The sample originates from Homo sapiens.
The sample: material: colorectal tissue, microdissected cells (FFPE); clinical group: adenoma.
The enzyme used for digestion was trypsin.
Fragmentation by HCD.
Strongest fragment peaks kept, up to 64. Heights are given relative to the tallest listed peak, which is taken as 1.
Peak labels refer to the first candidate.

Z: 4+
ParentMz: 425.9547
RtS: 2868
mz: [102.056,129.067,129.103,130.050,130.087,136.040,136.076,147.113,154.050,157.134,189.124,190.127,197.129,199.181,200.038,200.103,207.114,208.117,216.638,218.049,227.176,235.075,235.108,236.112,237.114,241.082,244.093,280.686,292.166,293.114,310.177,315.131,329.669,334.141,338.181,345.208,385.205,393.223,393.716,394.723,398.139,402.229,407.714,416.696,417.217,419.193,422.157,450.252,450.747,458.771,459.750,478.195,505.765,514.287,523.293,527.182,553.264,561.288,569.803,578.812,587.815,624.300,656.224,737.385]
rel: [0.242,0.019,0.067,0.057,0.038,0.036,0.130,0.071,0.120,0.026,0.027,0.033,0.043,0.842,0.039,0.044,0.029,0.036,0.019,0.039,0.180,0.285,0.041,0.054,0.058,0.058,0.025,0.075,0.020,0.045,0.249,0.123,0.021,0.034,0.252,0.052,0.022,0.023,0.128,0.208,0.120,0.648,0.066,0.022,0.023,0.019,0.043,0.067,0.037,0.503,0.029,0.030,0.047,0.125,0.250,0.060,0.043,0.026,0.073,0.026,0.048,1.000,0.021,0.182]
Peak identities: 147.113: y1 +K, 280.686: y4++ +TRR, 345.208: y5++ +E, 402.229: y6++ +N, 458.771: y7++ +I, 523.293: y8++ +E, 587.815: y9++ +E, 235.075: b2 +SM[Oxidation], 398.139: b3 +Y, 527.182: b4 +E, 656.224: b5 +E, 129.103: y1-H2O, 130.087: y1-NH3, 393.223: y6-H2O++, 393.716: y6-NH3++, 514.287: y8-H2O++, 578.812: y9-H2O++, 334.141: b3-CH4SO, 422.157: int(YEE), 102.056: immonium E, 136.076: immonium Y
Candidate: SM[Oxidation]YEEEINETRRK, 99%
Modifications: oxidation on M2
Formula: C69H113N21O27S
Monoisotopic mass: 1699.7835 Da
Precursor mass error: +3.6 ppm
Bonds covered: 9 of 12
Protein's organism: Homo sapiens